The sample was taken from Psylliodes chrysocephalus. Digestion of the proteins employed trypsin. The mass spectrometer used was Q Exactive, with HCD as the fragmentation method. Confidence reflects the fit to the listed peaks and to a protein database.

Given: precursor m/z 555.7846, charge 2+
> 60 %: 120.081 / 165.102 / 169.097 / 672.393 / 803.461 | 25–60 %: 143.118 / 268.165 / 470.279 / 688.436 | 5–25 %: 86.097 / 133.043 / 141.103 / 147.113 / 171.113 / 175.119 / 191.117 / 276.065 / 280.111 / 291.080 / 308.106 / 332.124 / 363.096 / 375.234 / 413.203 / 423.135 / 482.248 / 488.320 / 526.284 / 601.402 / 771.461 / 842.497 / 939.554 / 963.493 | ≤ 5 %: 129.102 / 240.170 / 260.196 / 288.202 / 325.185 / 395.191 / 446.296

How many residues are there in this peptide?
Residues: 9.

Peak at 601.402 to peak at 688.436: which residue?
Taking the difference yields 87.034, in agreement with serine (S), residue mass 87.032.

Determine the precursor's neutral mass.
In daltons, 1109.555, from (m/z − 1.00728) × 2.

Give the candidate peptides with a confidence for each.
FC(+57.02)DSLISIR (0.99)

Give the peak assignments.
Imm-L/I at 86.097, Imm-F at 120.081, Imm-C(cam) at 133.043, y1 at 175.119, int(C(+57.02)D) at 276.065, a2 at 280.111, y2 at 288.202, b2 at 308.106, int(C(+57.02)DS) at 363.096, y3 at 375.234, b3 at 423.135, y8 2+ at 482.248, y4 at 488.320, y5 at 601.402, y6 at 688.436, y7 at 803.461, y8 at 963.493
Another precursor seems to contribute: GLPAVPESVLK, 2+, precursor 555.33. Ions: y1 at 147.113, b2 at 171.113, y2 at 260.196, b3 at 268.165, y4 at 446.296, y6 at 672.393, y7 at 771.461, y8 at 842.497, y9 at 939.554